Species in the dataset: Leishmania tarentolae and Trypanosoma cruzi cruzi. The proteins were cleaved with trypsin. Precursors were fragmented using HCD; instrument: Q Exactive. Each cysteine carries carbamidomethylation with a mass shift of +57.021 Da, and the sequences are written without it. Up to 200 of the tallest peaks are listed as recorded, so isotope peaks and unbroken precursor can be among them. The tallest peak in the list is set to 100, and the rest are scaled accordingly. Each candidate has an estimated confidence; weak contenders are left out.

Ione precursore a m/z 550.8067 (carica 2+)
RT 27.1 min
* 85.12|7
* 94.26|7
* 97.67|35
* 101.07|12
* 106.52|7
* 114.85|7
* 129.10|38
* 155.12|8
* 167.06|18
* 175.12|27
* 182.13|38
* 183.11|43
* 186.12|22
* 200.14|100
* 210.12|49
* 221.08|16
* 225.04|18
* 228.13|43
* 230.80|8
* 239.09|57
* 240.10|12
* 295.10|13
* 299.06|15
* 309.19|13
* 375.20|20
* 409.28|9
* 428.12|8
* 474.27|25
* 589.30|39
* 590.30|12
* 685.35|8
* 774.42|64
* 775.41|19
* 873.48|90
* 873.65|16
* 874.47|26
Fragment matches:
y1	175.12
y3	375.20
y4	474.27
y5	589.30
y7	774.42
y8	873.48
b2	228.13
b2-H2O	210.12
b3-H2O	309.19
a1	101.07
a2	200.14
internal-GK	186.12
y5 isotope	590.30
Proposed peptide: QVVGKDVAER - 0.99
Mods: none
Chemical formula: C46H81N15O16
Calculated mass: 1099.5986 Da
Share of listed intensity explained: 54%
Cleavages seen: 6 of 9
Protein's organism: Leishmania tarentolae
Neutral mass: 1099.599 Da
Residues the ladder does not order: Q1-V2, G4-K5, A8-E9